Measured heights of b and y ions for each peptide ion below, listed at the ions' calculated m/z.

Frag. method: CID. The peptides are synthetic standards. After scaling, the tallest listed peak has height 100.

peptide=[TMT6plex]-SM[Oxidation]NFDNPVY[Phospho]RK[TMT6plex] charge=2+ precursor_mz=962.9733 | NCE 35
376.28 / 6 y1,
464.24 / 1 b2,
532.38 / 2 y2,
543.29 / 1 y6++,
578.28 / 3 b3,
674.34 / 1 y8++,
725.35 / 3 b4,
775.41 / 6 y3,
804.88 / 4 y10++,
840.38 / 79 b5,
874.47 / 9 y4,
954.42 / 21 b6,
971.53 / 9 y5,
1051.47 / 1 b7,
1085.57 / 100 y6,
1150.54 / 2 b8,
1200.60 / 3 y7,
1347.67 / 3 y8,
1461.71 / 3 y9,
1549.67 / 2 b10

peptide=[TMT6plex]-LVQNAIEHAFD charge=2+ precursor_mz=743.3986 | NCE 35
343.25 / 3 b1,
442.32 / 3 b2,
489.21 / 7 y4,
567.83 / 80 b8++,
570.38 / 5 b3,
572.28 / 4 y10++,
603.35 / 100 b9++,
618.25 / 7 y5,
676.88 / 48 b10++,
684.42 / 8 b4,
731.34 / 4 y6,
755.46 / 10 b5,
802.37 / 3 y7,
868.55 / 24 b6,
916.42 / 2 y8,
997.59 / 40 b7,
1134.65 / 2 b8,
1143.54 / 3 y10

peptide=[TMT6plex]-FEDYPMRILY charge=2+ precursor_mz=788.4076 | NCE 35
377.24 / 4 b1,
396.73 / 1 y6++,
478.26 / 2 y7++,
506.28 / 9 b2,
564.35 / 2 y4,
584.79 / 14 b7++,
621.31 / 100 b3,
641.33 / 15 b8++,
695.39 / 1 y5,
697.87 / 33 b9++,
792.44 / 4 y6,
955.51 / 91 y7,
1012.46 / 3 b6,
1070.53 / 6 y8,
1199.58 / 4 y9

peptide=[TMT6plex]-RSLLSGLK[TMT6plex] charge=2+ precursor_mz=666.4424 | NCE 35
376.28 / 56 y1,
386.27 / 26 b1,
422.27 / 3 b6++,
473.30 / 29 b2,
473.81 / 5 y7++,
478.81 / 3 b7++,
489.36 / 18 y2,
546.38 / 26 y3,
586.39 / 16 b3,
633.41 / 100 y4,
699.47 / 10 b4,
746.50 / 26 y5,
786.50 / 7 b5,
843.52 / 10 b6,
859.58 / 52 y6,
946.61 / 74 y7,
956.61 / 29 b7

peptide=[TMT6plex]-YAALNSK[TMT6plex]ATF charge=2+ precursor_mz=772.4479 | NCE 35
393.23 / 33 b1,
464.27 / 31 b2,
535.31 / 39 b3,
603.87 / 68 b7++,
639.38 / 58 b8++,
648.39 / 29 b4,
689.91 / 100 b9++,
695.43 / 15 y4,
762.43 / 12 b5,
782.46 / 15 y5,
849.47 / 9 b6,
896.50 / 38 y6,
1009.59 / 29 y7,
1080.63 / 34 y8,
1151.66 / 44 y9,
1206.72 / 1 b7

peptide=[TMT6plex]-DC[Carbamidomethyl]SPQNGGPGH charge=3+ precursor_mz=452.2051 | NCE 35
156.08 / 5 y1,
212.60 / 1 y5++,
213.10 / 1 y2,
269.62 / 8 y6++,
310.15 / 15 y3,
333.65 / 1 y7++,
345.20 / 5 b1,
367.17 / 41 y4,
382.18 / 100 y8++,
424.19 / 99 y5,
505.23 / 1 b2,
538.24 / 79 y6,
592.26 / 82 b3,
666.30 / 4 y7,
763.35 / 7 y8,
817.37 / 11 b5

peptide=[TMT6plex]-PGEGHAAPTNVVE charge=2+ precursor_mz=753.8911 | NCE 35
384.24 / 3 b2,
389.71 / 1 b6++,
425.22 / 4 b7++,
473.75 / 1 b8++,
513.29 / 4 b3,
524.27 / 2 b9++,
561.29 / 1 y5,
570.31 / 2 b4,
581.30 / 24 b10++,
630.83 / 100 b11++,
658.34 / 30 y6,
680.36 / 55 b12++,
707.37 / 11 b5,
729.38 / 7 y7,
778.40 / 16 b6,
800.41 / 1 y8,
849.44 / 75 b7,
946.49 / 1 b8,
994.50 / 1 y10,
1047.54 / 3 b9,
1161.58 / 1 b10,
1260.65 / 2 b11

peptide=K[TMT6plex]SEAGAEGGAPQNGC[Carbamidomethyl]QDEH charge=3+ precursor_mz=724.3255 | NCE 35
344.62 / 1 y5++,
387.22 / 1 b6++,
400.15 / 2 y3,
451.74 / 5 b7++,
480.25 / 2 b8++,
508.76 / 7 b9++,
528.20 / 1 y4,
542.71 / 67 y9++,
544.28 / 100 b10++,
574.34 / 2 b3,
578.23 / 8 y10++,
592.81 / 3 b11++,
606.74 / 4 y11++,
635.25 / 12 y12++,
645.38 / 8 b4,
656.84 / 8 b12++,
688.24 / 9 y5,
699.77 / 7 y13++,
702.40 / 6 b5,
713.86 / 6 b13++,
742.37 / 8 b14++,
745.26 / 4 y6,
763.80 / 1 y15++,
773.44 / 3 b6,
822.39 / 2 b15++,
859.30 / 5 y7,
886.42 / 6 b16++,
902.48 / 5 b7,
943.93 / 1 b17++,
959.50 / 2 b8,
1008.45 / 3 b18++,
1016.52 / 3 b9,
1084.41 / 36 y9,
1087.56 / 31 b10,
1269.49 / 3 y12

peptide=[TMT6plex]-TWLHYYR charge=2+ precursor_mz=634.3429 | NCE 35
319.66 / 1 y4++,
331.22 / 29 b1,
338.18 / 10 y2,
376.20 / 3 y5++,
384.22 / 100 b4++,
465.76 / 67 b5++,
469.24 / 2 y6++,
501.25 / 25 y3,
517.30 / 68 b2,
547.29 / 27 b6++,
638.30 / 8 y4,
751.39 / 33 y5,
767.44 / 73 b4,
930.50 / 45 b5,
937.47 / 61 y6,
1093.57 / 48 b6

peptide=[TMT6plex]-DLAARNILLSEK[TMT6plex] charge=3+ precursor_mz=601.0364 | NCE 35
188.64 / 1 y1++,
345.20 / 26 b1,
376.28 / 36 y1,
378.73 / 28 b5++,
409.76 / 2 y5++,
435.75 / 21 b6++,
458.28 / 8 b2,
492.30 / 19 b7++,
505.32 / 26 y2,
529.32 / 29 b3,
548.84 / 38 b8++,
592.35 / 62 y3,
605.38 / 10 b9++,
636.90 / 4 y9++,
648.90 / 12 b10++,
672.41 / 20 y10++,
705.43 / 62 y4,
713.42 / 33 b11++,
728.96 / 100 y11++,
756.46 / 1 b5,
818.52 / 28 y5,
870.50 / 2 b6,
931.60 / 13 y6,
983.58 / 3 b7,
1045.65 / 13 y7,
1096.67 / 7 b8,
1209.75 / 5 b9,
1296.78 / 1 b10,
1425.83 / 2 b11

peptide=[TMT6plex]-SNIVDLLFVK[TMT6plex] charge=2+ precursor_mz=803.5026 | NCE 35
317.20 / 5 b1,
376.28 / 34 y1,
431.25 / 17 b2,
475.34 / 21 y2,
544.33 / 27 b3,
622.41 / 44 y3,
643.40 / 22 b4,
735.50 / 25 y4,
758.42 / 100 b5,
848.58 / 75 y5,
871.51 / 31 b6,
963.61 / 28 y6,
984.59 / 35 b7,
1062.68 / 30 y7,
1131.66 / 22 b8,
1175.76 / 6 y8,
1230.73 / 17 b9,
1289.80 / 6 y9

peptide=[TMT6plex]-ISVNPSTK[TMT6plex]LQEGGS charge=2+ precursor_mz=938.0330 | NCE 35
343.25 / 16 b1,
430.29 / 23 b2,
529.35 / 20 b3,
590.28 / 1 y6,
616.84 / 4 y10++,
643.40 / 78 b4,
673.86 / 1 y11++,
699.94 / 32 b9++,
740.45 / 4 b5,
763.97 / 61 b10++,
766.91 / 1 y13++,
827.48 / 9 b6,
828.49 / 100 b11++,
857.00 / 30 b12++,
885.51 / 28 b13++,
928.53 / 8 b7,
947.54 / 7 y7,
1048.58 / 8 y8,
1135.62 / 6 y9,
1232.67 / 69 y10,
1285.79 / 5 b8,
1346.71 / 31 y11,
1398.87 / 4 b9,
1445.78 / 7 y12,
1532.81 / 29 y13

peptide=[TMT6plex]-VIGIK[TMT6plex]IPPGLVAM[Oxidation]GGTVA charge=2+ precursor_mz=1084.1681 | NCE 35
329.24 / 7 b1,
442.32 / 4 b2,
499.34 / 6 b3,
612.43 / 13 b4,
622.29 / 8 y7,
667.45 / 2 b9++,
721.35 / 5 y8,
723.99 / 7 b10++,
773.53 / 7 b11++,
778.46 / 12 y14++,
809.05 / 18 b12++,
834.44 / 34 y9,
863.51 / 5 y16++,
882.56 / 25 b13++,
891.46 / 16 y10,
911.08 / 8 b14++,
920.05 / 7 y17++,
939.59 / 24 b15++,
969.69 / 100 b5,
988.51 / 16 y11,
990.11 / 47 b16++,
1039.64 / 45 b17++,
1179.82 / 2 b7,
1198.65 / 6 y13,
1333.90 / 5 b9,
1446.98 / 4 b10,
1546.05 / 8 b11,
1555.91 / 1 y14,
1617.09 / 5 b12,
1668.99 / 4 y15,
1764.12 / 2 b13,
1839.10 / 1 y17